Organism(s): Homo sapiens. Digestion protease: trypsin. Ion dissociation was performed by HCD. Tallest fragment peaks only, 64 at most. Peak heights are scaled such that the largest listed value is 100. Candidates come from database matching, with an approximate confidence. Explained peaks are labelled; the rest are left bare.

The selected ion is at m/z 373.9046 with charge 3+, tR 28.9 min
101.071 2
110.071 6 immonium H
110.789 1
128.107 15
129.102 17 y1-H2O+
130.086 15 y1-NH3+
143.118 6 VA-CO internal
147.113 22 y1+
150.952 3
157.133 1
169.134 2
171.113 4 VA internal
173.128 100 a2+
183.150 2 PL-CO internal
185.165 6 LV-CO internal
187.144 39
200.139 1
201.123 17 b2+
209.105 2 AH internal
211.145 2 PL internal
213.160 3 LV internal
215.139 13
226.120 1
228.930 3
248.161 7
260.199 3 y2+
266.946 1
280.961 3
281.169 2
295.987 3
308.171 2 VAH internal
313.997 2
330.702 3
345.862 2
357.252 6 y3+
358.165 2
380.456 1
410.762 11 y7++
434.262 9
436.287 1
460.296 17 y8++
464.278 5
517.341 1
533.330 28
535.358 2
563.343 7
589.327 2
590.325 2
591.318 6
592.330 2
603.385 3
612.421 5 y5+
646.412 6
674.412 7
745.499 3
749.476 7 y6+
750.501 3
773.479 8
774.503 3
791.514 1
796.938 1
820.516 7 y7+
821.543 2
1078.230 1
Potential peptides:
1) SLVAHRVPLK (very high, 99%)
Protein match: Misshapen-like kinase 1 (MINK1, Q8N4C8); Organism: Homo sapiens; Observed mass: 1118.692 Da; Stretches of unproven order: S1-L2, R6-V7